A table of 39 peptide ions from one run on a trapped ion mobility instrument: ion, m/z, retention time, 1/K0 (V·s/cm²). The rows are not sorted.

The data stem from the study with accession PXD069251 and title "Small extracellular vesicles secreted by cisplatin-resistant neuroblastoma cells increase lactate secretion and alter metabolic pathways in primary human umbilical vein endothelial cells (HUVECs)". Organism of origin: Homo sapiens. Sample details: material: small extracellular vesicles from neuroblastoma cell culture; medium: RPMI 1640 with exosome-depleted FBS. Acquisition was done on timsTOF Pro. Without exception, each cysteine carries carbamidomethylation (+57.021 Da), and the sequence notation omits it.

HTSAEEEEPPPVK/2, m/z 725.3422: 10.5 min, 1/K0 0.983
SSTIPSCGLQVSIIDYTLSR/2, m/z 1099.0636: 49.2 min, 1/K0 1.216
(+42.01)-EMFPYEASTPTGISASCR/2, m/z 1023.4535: 31.2 min, 1/K0 1.174
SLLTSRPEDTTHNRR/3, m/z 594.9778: 10.1 min, 1/K0 0.859
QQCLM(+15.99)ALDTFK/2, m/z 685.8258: 29.9 min, 1/K0 0.992
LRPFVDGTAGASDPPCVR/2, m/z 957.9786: 25.5 min, 1/K0 1.132
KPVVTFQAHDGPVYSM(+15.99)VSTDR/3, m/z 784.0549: 23.3 min, 1/K0 0.922
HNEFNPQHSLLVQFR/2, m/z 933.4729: 30.2 min, 1/K0 1.133
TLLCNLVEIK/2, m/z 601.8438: 40.4 min, 1/K0 0.941
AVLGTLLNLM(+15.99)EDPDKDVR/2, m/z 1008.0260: 39.8 min, 1/K0 1.252
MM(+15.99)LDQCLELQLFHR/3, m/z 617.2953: 43.1 min, 1/K0 0.882
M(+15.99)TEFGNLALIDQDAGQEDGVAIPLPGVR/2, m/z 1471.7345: 53.2 min, 1/K0 1.371
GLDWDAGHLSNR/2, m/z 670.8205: 23.8 min, 1/K0 1.014
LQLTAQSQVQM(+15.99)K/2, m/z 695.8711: 18.0 min, 1/K0 0.983
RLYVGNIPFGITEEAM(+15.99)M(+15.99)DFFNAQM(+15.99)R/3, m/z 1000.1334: 51.2 min, 1/K0 1.029
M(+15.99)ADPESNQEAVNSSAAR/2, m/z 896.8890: 11.6 min, 1/K0 1.050
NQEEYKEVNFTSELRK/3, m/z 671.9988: 22.5 min, 1/K0 0.905
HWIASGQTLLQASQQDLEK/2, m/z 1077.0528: 35.2 min, 1/K0 1.200
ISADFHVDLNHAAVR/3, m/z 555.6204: 27.4 min, 1/K0 0.832
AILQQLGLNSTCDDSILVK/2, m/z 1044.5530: 45.0 min, 1/K0 1.218
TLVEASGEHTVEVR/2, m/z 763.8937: 18.0 min, 1/K0 1.070
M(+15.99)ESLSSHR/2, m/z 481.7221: 8.8 min, 1/K0 0.812
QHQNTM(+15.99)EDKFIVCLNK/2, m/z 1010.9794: 21.2 min, 1/K0 1.166
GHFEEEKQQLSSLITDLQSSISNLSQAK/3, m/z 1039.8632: 55.1 min, 1/K0 1.102
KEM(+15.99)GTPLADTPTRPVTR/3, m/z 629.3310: 14.3 min, 1/K0 0.884
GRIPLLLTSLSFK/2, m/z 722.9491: 45.4 min, 1/K0 1.026
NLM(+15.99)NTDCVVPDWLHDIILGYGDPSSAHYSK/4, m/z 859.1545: 53.6 min, 1/K0 1.051
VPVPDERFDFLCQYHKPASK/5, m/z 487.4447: 30.8 min, 1/K0 0.771
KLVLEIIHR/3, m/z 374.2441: 23.2 min, 1/K0 0.716
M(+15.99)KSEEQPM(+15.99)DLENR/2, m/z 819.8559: 10.3 min, 1/K0 1.023
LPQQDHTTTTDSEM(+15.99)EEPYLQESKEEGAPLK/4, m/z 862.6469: 23.5 min, 1/K0 1.017
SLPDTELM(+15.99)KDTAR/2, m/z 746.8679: 17.3 min, 1/K0 1.026
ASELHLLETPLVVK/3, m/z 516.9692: 38.5 min, 1/K0 0.855
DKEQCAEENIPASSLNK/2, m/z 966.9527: 18.1 min, 1/K0 1.126
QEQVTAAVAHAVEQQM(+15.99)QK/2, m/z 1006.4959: 25.1 min, 1/K0 1.247
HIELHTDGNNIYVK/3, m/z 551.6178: 20.2 min, 1/K0 0.876
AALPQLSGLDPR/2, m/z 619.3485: 34.5 min, 1/K0 0.946
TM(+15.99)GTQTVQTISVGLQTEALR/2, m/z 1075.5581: 37.4 min, 1/K0 1.234
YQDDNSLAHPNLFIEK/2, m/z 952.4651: 31.4 min, 1/K0 1.127